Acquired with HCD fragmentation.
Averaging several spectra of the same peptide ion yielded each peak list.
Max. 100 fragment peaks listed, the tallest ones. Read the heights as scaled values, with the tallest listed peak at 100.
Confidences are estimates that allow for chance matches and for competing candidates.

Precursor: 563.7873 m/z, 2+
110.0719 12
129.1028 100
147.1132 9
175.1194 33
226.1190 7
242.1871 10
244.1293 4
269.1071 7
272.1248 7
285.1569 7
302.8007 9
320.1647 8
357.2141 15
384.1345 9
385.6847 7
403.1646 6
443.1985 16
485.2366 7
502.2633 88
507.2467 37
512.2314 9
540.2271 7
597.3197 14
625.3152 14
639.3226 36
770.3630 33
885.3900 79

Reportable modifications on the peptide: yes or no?
No, none to report.

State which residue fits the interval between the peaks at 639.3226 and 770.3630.
The observed gap, 131.0404, agrees with the residue mass of methionine (M), 131.0405.

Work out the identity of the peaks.
175.1194 is y1 +R; 502.2633 is y4 +PTE; 639.3226 is y5 +H; 320.1647 is y5²⁺; 770.3630 is y6 +M; 385.6847 is y6²⁺; 885.3900 is y7 +D; 443.1985 is y7²⁺; 507.2467 is y8²⁺ +K; 242.1871 is b2 +LK; 357.2141 is b3 +D; 625.3152 is b5 +MH; 485.2366 is y4-NH3; 597.3197 is a5; 244.1293 is int KD; 269.1071 is int MH; 384.1345 is int DMH; 512.2314 is int KDMH; 110.0719 is immonium H

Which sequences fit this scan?
LKDMHPTER 0.99